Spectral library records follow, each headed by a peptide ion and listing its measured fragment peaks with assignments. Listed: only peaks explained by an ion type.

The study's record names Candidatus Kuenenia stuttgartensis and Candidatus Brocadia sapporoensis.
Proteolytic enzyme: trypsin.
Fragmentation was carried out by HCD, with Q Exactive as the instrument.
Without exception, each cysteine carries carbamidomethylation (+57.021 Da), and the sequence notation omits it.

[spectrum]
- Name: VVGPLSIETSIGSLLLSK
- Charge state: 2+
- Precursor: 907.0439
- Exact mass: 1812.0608
129.1029 999 y1-H2O
130.0866 287 y1-NH3
147.1130 593 y1
171.1498 574 a2
199.1446 308 b2
234.1460 468 y2
256.1648 243 b3
268.1668 502 int GPL
314.2078 195 int LSI
347.2319 412 y3
355.2020 268 int GPLS
367.2374 292 int VGPL
460.3175 500 y4
466.3037 184 b5
553.3442 183 b6
717.4565 732 y7
830.5425 278 y8
917.5673 403 y9
1018.6245 523 y10
1147.6680 711 y11
1260.7458 505 y12
1347.7870 555 y13
Confidence: very strong

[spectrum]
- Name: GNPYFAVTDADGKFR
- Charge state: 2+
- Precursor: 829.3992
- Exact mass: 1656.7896
120.0808 113 imm. F
136.0755 218 imm. Y
155.0450 86 b2-NH3
158.0920 66 y1-NH3
171.1124 46 int AV
172.0712 194 b2
175.1186 158 y1
187.0709 73 int DA
212.1025 52 int NP
219.1123 89 int FA
233.1278 999 int PY-CO
241.1288 50 a3
252.0973 116 b3-NH3
261.1226 633 int PY
269.1235 215 b3
311.1378 48 int YF
322.1863 77 y2
382.1751 51 int YFA
408.1907 273 int PYF
415.1600 173 b4-NH3
479.2280 196 int PYFA
507.3027 886 y4
562.2285 148 b5-NH3
633.2667 46 b6-NH3
693.3663 455 y6
808.3929 237 y7
909.4397 574 y8
1008.5080 475 y9
1079.5443 547 y10
1226.6134 709 y11
1389.6769 111 y12
1486.7253 102 y13
Confidence: very strong

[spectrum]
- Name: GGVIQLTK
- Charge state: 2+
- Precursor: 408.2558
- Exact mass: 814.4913
72.0818 577 imm. V
74.0611 49 imm. T
84.0453 62 imm. Q-NH3
84.0818 317 imm. K-NH3
86.0974 999 imm. L/I
87.0562 40 a2
101.0718 49 imm. Q
115.0509 28 b2
129.1029 807 y1-H2O
130.0869 81 y1-NH3
147.1134 143 y1
186.1234 30 a3
214.1194 70 b3
248.1615 57 y2
361.2443 40 y3
472.2793 29 y4-NH3
489.3072 32 y4
602.3894 46 y5
Confidence: very strong

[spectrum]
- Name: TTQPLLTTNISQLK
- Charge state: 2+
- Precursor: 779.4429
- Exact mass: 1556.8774
129.1021 999 y1-H2O
130.0862 219 y1-NH3
147.1125 248 y1
175.1074 136 a2
185.0916 528 b2-H2O
203.1022 89 b2
313.1497 251 b3-H2O
324.2275 91 int PLL
475.2865 165 y4
640.3651 107 int PLLTTN
702.4135 149 y6
803.4595 220 y7
904.5069 450 y8
1017.5907 488 y9
1227.7275 647 y11
Confidence: very strong

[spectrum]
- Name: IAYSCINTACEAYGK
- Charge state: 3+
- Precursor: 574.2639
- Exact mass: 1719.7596
129.1029 999 y1-H2O
130.0870 149 y1-NH3
133.0436 167 imm. C(cam)
136.0763 919 imm. Y
147.1134 263 y1
157.1342 335 a2
185.1293 274 b2
186.1238 68 y2-H2O
204.1351 217 y2
361.1174 164 int ACE
367.1992 159 y3
438.2377 137 y4
727.3103 163 y6
798.3499 102 y7
995.4303 63 y9-H2O
Confidence: very strong